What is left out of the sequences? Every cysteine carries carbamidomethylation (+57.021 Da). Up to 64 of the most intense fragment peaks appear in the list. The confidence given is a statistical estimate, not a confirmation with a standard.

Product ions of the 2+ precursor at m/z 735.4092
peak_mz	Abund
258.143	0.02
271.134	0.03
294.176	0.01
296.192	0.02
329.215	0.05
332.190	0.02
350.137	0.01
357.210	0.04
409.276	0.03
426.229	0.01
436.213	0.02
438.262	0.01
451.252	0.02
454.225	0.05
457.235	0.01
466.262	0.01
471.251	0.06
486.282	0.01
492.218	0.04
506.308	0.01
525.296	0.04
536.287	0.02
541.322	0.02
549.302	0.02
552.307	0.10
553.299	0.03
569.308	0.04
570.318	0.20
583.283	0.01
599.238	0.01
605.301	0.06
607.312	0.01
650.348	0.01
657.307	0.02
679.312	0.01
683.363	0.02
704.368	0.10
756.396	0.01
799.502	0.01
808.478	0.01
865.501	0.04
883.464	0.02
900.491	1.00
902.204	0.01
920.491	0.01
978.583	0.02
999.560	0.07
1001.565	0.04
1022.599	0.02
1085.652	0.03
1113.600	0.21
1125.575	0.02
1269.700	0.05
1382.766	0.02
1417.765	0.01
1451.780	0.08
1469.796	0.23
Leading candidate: SLGVNVPVVLCANK [0.99]
Modifications: only the fixed ones
Elemental formula: C64H112N18O19S
Theoretical neutral mass: 1468.8072 Da
Precursor mass error: -2.3 ppm
Intensity explained: 80%
Cleavages seen: 10 of 13
Protein: Mitochondrial Rho GTPase (PDIGIT_LOCUS4834, A0A9W4U906)
Residues: 102-115
Taxon: Periconia digitata
Order not shown by the fragments: P7-V8, A12-K14
Matched peaks:
258.143,b3
296.192,internal VPV
329.215,a4
332.190,y3
357.210,b4
409.276,internal PVVL
454.225,b5-NH3
471.251,b5
492.218,y4
552.307,b6-H2O
553.299,b6-NH3
569.308,internal PVVLC
570.318,b6
605.301,y5
650.348,b7-NH3
704.368,y6
865.501,b9
883.464,y8-NH3
900.491,y8
978.583,b10
999.560,y9
1113.600,y10
1269.700,y12
1382.766,y13
1469.796,precursor

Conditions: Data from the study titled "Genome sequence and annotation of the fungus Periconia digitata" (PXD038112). Source species: Periconia digitata. Proteomic data were generated to support genome annotation of the fungus Periconia digitata, grown in several liquid media. Mycelium proteins were extracted sequentially with different buffers and analysed by LC-MS/MS. The sample: strain: Y3 (CNCM I-4278); material: mycelium. The digestion used trypsin. Acquired on timsTOF Pro.